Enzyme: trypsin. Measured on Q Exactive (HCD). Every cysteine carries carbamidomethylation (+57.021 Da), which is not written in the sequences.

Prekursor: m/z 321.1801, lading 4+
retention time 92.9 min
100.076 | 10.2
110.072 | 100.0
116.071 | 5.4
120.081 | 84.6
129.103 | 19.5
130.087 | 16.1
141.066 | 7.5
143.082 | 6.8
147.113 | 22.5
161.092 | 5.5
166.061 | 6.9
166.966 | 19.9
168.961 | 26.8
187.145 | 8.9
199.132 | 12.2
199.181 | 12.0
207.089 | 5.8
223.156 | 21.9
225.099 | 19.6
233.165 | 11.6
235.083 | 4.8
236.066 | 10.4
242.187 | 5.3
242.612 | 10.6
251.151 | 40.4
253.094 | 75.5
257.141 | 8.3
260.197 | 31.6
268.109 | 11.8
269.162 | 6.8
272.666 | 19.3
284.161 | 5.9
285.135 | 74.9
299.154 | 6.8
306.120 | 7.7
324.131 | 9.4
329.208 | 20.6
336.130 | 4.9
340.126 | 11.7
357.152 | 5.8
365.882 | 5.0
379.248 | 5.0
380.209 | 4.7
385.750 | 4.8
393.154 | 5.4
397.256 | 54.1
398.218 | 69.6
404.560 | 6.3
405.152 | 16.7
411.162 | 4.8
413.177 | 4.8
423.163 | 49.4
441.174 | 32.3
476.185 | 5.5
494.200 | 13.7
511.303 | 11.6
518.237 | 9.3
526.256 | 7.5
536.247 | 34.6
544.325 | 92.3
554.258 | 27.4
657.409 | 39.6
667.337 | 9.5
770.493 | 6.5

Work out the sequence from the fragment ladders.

The precursor appears at m/z 321.1801 with charge 4+; its neutral mass is 1280.691 Da.

Series: y; read from: C-terminus; start: water plus a proton (19.018):
y1 147.113: +128.095 = K
y2 260.197: +113.084 = L/I
y3 397.256: +137.059 = H
y4 544.325: +147.069 = F
y5 657.409: +113.084 = L/I
y6 770.493: +113.084 = L/I
Final y -> MH+: 511.21 = residues not identified by this step

b ions: N-terminus first, starting mass one proton (1.007):
b? 324.131: +323.124 = a mass that would fit H + W
b? 411.162: +87.031 = S

Between the cleavages of b 411.162 and y 770.493, by the precursor mass: 101.05 = T

The steps fix <gap 323.124>STLLFHLK, where a mass stands for residues that they leave open. L = Leu or Ile.

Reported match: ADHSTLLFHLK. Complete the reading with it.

323.124 = ADH (calculated 323.123)
Total: 1280.688 Da calculated, 1280.691 Da from the precursor.

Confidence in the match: 99%
Marked peaks:
  110.072 imm H
  544.325 y4
  120.081 imm F
  253.094 int DH
  285.135 int FH
  398.218 int LFH
  397.256 y3
  251.151 int HL
  657.409 y5
  441.174 int DHST
  260.197 y2
  147.113 y1
  223.156 int HL-CO
  329.208 y5 2+
  225.099 int HS
  129.103 y1-H2O
  272.666 y4 2+
  130.087 y1-NH3
  494.200 b5-H2O
  199.132 y3 2+
  340.126 int DHS
  511.303 int LLFH
  324.131 b3
  257.141 int FH-CO
  306.120 b3-H2O
  770.493 y6
  207.089 int HS-H2O
  393.154 b4-H2O
  242.187 y2-H2O
  379.248 y3-H2O
  365.882 y9 3+
  411.162 b4
  385.750 y6 2+